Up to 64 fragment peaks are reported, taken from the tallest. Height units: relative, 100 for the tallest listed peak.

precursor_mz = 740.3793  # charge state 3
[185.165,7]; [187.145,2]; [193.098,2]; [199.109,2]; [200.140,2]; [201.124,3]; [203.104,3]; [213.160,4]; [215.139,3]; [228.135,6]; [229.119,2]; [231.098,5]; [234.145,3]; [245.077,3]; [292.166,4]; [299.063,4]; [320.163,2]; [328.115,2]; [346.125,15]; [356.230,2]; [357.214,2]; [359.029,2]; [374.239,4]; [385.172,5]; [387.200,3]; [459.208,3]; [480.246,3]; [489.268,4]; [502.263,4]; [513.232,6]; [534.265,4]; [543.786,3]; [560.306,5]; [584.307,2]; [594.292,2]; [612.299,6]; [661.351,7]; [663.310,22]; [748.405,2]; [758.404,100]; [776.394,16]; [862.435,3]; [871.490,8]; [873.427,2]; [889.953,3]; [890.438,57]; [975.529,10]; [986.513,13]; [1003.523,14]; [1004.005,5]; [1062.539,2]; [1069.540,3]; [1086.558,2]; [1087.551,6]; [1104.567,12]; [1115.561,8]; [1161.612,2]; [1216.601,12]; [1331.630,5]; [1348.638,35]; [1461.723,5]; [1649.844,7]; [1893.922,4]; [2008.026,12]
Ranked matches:
* RTEFELNITEDLPTADQVK - confident, 99%
Modified residues: none
Elemental formula: C96H155N25O35
From protein: DUF1687 domain-containing protein (BJF96_g8773, A0A2J8F9H1)
Location: 56-74
Organism: Verticillium dahliae
Measured neutral mass: 2218.116 Da
Order taken from the database: R1-E3, Q17-K19
Ions assigned: int IT-28 (187.145), int PT (199.109), int LN-28 (200.140), int DL-28 (201.124), int TE-28 (203.104), int IT (215.139), int LN (228.135), int DL (229.119), int TE (231.098), int ED (245.077), int TED-18 (328.115), int TED (346.125), y3-18 (356.230), y3-17 (357.214), y3 (374.239), int PTAD (385.172), b3 (387.200), int ITED (459.208), y4 (489.268), b8^2+ (502.263), int PTADQ (513.232), b4 (534.265), b9-18^2+ (543.786), y5 (560.306), int PTADQV (612.299), y6 (661.351), b5 (663.310), y7 (758.404), b6 (776.394), y8 (871.490), b7 (890.438), a8 (975.529), y9 (986.513), b8 (1003.523), b9-18 (1086.558), b9-17 (1087.551), b9 (1104.567), y10 (1115.561), y11 (1216.601), b11 (1348.638), b12 (1461.723)

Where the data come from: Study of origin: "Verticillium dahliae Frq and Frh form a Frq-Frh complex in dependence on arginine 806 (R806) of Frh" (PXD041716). The sample derives from Verticillium dahliae JR2. The sample: strain: JR2; material: mycelium; medium: simulated xylem medium; time: 2 days; extract: GFP pull-down eluate. Protease used: trypsin. Note that the instrument was Q Exactive HF. Multiply charged fragments may be listed at their singly charged m/z, since the data were charge-deconvoluted.